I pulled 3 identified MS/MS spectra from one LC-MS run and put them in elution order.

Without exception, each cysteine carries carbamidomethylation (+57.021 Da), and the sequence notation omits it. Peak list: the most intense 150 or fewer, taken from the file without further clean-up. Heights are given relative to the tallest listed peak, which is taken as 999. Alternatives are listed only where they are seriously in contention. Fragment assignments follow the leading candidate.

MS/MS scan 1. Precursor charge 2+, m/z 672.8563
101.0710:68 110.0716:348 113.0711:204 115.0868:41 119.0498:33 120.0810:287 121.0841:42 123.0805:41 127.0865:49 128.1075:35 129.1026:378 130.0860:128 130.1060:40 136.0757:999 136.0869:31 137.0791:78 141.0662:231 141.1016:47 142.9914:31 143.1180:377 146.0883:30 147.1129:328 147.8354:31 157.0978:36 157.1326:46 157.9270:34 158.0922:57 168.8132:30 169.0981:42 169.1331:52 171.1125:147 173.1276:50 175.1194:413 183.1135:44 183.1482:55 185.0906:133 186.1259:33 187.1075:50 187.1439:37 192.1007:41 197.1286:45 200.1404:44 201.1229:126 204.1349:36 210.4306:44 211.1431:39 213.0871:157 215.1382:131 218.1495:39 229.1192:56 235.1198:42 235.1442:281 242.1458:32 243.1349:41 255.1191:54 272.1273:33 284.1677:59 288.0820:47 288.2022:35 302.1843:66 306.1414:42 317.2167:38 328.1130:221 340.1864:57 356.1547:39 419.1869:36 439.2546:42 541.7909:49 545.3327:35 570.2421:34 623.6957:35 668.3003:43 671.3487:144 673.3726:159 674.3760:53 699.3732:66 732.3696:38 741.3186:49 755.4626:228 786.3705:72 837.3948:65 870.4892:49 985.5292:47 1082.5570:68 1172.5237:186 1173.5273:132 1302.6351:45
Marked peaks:
147.1129 → y1 +K
317.2167 → y3 +AV
545.3327 → y5 +EV
755.4626 → y7 +PI
870.4892 → y8 +D
985.5292 → y9 +D
1082.5570 → y10 +P
541.7909 → y10^2
129.1026 → y1-H2O
130.0860 → y1-NH3
235.1442 → a2
328.1130 → PDD internal
340.1864 → PIE internal
439.2546 → PIEV internal
136.0757 → Y immonium
130.1060 → y1-H2O+i
137.0791 → Y immonium+i
Putative IDs:
#1 VYPDDPIEVAVK (confidence 0.98)
Bonds covered: 7 of 11
Protein: Uncharacterized protein (PHATRDRAFT_41522, B7GEF9)
Protein positions: 138-149

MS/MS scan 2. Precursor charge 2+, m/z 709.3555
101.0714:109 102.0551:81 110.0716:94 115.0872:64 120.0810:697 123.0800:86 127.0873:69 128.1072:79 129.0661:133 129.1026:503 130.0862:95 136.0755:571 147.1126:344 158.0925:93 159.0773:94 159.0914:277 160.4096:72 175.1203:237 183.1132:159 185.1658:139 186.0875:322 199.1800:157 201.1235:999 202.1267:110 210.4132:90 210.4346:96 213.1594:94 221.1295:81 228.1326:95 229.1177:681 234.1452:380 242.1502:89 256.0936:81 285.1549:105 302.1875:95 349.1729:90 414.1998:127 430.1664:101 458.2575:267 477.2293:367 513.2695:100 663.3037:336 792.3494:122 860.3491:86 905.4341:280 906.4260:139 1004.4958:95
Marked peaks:
147.1126 → y1 +K
234.1452 → y2 +S
349.1729 → y3 +D
477.2293 → y5 +GA
663.3037 → y6 +W
792.3494 → y7 +E
905.4341 → y8 +L
1004.4958 → y9 +V
229.1177 → b2 +DL
414.1998 → b4 +GQ
513.2695 → b5 +V
129.1026 → y1-H2O
130.0862 → y1-NH3
201.1235 → a2
129.0661 → GA internal
158.0925 → GQ-CO internal
185.1658 → VL-CO internal
186.0875 → GQ internal
213.1594 → VL internal
228.1326 → QV internal
285.1549 → GQV internal
101.0714 → Q immonium
102.0551 → E immonium
159.0914 → W immonium
202.1267 → a2+i
Putative IDs:
#1 DLGQVLEWGADSK (confidence 0.90)
Bonds covered: 9 of 12
Protein: Phytanoyl-CoA dioxygenase (PTTT1_LOCUS25086, A0A8J9X4C8)
Protein positions: 79-91

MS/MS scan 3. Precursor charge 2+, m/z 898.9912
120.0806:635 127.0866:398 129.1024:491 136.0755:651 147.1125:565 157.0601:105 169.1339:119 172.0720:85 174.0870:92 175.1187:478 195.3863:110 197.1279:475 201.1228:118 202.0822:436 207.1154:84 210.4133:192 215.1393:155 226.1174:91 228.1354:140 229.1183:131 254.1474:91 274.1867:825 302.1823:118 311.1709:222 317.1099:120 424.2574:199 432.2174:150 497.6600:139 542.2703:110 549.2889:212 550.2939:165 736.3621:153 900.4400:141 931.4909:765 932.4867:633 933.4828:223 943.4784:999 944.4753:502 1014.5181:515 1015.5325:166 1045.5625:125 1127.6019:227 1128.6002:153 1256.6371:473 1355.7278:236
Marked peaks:
175.1187 → y1 +R
274.1867 → y2 +V
943.4784 → y9
1014.5181 → y10 +A
1127.6019 → y11 +I
1256.6371 → y12 +E
1355.7278 → y13 +V
228.1354 → b3 +GGL
311.1709 → b4-H2O
424.2574 → b5-H2O
226.1174 → APG internal
254.1474 → PGV internal
944.4753 → y9+i
1128.6002 → y11+i
Putative IDs:
#1 GGLTLVEIAPGVSVDDVR (confidence 0.90)
Bonds covered: 8 of 17
Protein: Uncharacterized protein (PTTT1_LOCUS32081, A0A8J9TQZ9)
Protein positions: 133-150

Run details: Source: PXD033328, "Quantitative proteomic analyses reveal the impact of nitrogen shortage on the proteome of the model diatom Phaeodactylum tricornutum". Organism of origin: Phaeodactylum tricornutum. Conditions of this sample: strain: Pt1 CCMP2561; material: cells; time: 7 days. Cleaved with trypsin. Instrument: Q Exactive HF (fragmentation by HCD).